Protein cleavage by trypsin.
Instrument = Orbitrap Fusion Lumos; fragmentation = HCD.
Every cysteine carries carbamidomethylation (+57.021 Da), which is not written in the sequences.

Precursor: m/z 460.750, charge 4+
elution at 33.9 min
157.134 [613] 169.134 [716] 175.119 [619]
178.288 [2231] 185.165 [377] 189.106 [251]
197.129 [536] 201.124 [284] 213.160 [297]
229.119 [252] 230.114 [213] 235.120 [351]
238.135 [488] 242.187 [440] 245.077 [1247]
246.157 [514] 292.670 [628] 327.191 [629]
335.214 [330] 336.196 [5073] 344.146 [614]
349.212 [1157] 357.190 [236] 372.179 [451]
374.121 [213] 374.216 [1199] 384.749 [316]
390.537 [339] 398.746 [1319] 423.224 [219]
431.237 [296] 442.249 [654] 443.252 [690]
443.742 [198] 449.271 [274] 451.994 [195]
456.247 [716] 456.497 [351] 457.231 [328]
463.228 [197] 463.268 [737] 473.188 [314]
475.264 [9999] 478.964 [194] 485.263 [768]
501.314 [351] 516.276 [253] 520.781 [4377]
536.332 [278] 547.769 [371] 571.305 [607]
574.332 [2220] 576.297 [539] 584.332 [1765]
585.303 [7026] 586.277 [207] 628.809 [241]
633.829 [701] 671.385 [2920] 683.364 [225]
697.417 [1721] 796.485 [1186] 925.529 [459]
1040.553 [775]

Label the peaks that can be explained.
internal PV-28: 169.134
y1: 175.119
internal IV-28: 185.165
internal PV: 197.129
internal VT: 201.124
internal IV: 213.160
internal VE: 229.119
internal TQ: 230.114
b2: 235.120
y4^2: 238.135
internal ED: 245.077
y2: 246.157
b5^2: 292.670
y6-18^2: 327.191
y6^2: 336.196
internal VED: 344.146
b6^2: 349.212
y3-17: 357.190
b3: 372.179
internal EDE: 374.121
y3: 374.216
b10^3: 390.537
b7^2: 398.746
p-18^4: 456.247
p-17^4: 456.497
internal IVED: 457.231
b8^2: 463.268
internal VEDE: 473.188
y4: 475.264
b4: 485.263
b9^2: 520.781
y5: 574.332
b10-18^2: 576.297
b5: 584.332
b10^2: 585.303
b11^2: 633.829
y6: 671.385
b12^2: 683.364
b6: 697.417
b7: 796.485
b8: 925.529
b9: 1040.553

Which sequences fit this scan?
PHHIVIVEDEPVTQAR
Match confidence: near certain

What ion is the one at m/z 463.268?
m/z 463.268, ion b8^2, the first 8 residues (PHHIVIVE), charge 2+.

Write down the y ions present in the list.
y1, y2, y3, y4, y5 and y6.

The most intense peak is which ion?
You are looking at y4 at m/z 475.264, which corresponds to the last 4 residues (TQAR), charge 1+.

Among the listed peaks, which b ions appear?
b2, b3, b4, b5, b6, b7, b8, b9, b10, b11 and b12.